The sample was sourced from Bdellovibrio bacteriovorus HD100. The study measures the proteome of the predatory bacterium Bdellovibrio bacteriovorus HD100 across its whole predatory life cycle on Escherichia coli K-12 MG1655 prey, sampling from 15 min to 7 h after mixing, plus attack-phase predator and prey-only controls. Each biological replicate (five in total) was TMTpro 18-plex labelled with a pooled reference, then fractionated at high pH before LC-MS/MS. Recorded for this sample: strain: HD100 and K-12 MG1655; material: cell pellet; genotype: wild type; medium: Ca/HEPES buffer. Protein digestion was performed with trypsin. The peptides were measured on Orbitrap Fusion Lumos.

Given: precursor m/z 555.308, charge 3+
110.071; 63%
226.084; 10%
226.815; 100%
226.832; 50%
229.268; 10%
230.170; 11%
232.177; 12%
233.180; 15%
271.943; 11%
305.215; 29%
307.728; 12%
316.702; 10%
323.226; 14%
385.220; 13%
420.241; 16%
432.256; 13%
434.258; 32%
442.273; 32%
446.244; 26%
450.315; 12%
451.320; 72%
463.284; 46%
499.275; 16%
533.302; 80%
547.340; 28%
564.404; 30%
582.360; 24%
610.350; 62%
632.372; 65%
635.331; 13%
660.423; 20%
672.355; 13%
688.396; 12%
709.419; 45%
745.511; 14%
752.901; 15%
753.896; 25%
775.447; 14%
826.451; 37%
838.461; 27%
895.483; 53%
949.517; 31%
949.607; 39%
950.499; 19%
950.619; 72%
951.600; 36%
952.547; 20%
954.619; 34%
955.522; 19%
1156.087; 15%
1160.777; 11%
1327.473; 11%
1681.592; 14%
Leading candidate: [TMTpro]-GTFVEGHVTLGSR (prob. 99%)
Monoisotopic mass: 1662.9014 Da | Explained intensity: 37% | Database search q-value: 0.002 | Organism: Bdellovibrio bacteriovorus | Neutral mass: 1662.902 Da | Stretches of unproven order: G1-T2, L10-R13
Assigned peaks: y5 533.30; y6 632.37; imm H 110.07; b3 610.35; b6 895.48; b2 463.28; b4 709.42; y8 826.45; cleaved tag 305.22; b5 838.46; a3 582.36; y7(2+) 385.22; y4 432.26